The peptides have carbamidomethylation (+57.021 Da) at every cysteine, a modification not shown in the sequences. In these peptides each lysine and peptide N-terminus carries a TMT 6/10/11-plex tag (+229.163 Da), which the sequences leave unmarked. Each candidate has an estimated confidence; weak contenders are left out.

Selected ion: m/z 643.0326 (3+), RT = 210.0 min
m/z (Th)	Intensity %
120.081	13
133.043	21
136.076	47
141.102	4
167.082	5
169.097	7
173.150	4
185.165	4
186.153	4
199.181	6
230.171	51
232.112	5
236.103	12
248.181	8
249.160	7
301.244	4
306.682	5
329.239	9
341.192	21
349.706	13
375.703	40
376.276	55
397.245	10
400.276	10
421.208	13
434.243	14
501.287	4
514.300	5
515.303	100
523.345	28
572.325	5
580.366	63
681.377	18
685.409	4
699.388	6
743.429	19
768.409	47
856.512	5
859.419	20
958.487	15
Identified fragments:
Imm-F 120.081
Imm-C(cam) 133.043
Imm-Y 136.076
tag ion 230.171
a1 301.244
b1 329.239
y1 376.276
b2 400.276
b3 515.303
y2 523.345
y3 580.366
b5-18 681.377
b5 699.388
y4 743.429
y5 856.512
b6 859.419
b7 958.487
Likeliest peptide: VADPSCVLLYGFK
Reliability: 0.99
Mods: only the fixed ones
Formula: C84[13C]8H145N17[15N]2O23S
Mass error: +3.6 ppm
Intensity explained: 66%
Bonds covered: 11 of 12
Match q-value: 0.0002
Stretches of unproven order: P4-S5

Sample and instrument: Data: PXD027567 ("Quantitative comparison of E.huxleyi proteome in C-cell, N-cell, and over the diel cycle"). The sample was taken from Emiliania huxleyi. The protein sample was treated with trypsin for digestion. Which instrument and fragmentation? Q Exactive HF and HCD.